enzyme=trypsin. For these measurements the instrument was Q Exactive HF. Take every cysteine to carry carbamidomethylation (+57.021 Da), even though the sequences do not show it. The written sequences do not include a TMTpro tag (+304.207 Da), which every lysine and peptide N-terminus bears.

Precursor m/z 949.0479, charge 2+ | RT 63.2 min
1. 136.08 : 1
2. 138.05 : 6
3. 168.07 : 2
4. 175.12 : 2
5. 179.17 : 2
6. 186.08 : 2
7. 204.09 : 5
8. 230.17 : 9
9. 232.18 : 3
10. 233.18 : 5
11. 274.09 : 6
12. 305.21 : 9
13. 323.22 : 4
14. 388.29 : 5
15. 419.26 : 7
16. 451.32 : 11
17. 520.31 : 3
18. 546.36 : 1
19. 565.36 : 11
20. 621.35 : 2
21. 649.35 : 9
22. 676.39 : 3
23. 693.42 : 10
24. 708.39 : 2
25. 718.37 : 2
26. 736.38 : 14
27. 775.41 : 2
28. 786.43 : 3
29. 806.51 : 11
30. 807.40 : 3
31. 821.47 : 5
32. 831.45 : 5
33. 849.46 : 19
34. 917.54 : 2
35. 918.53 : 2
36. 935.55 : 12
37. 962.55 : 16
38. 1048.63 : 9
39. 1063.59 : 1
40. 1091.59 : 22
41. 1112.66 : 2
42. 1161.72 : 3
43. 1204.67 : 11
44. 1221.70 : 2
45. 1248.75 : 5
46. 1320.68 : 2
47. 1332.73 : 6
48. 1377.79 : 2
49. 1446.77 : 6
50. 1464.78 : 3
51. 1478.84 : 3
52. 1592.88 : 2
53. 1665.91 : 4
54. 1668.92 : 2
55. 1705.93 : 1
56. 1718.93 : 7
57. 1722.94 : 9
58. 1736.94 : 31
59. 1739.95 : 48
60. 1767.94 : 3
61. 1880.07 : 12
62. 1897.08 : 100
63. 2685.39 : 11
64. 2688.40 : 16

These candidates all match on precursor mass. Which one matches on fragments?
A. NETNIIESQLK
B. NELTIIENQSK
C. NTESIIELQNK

Answer: C
Looking at matched b and y ions, we get 6 for A, 4 for B and 20 for C.

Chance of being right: 0.99
Explained peaks: 1897.08: precursor, 1091.59: b7, 849.46: b5, 962.55: b6, 736.38: b4, 935.55: y5, 451.32: y1, 1204.67: b8, 565.36: y2, 806.51: y4, 693.42: y3, 1048.63: y6, 305.21: cleaved tag, 649.35: b3, 419.26: b1, 1332.73: b9, 1446.77: b10, 821.47: a5, 831.45: b5-18, 1248.75: y8, 520.31: b2, 676.39: y3-17, 1161.72: y7, 1478.84: y10, 718.37: b4-18, 917.54: y5-18, 621.35: a3, 918.53: y5-17, 708.39: a4, 1377.79: y9, 1063.59: a7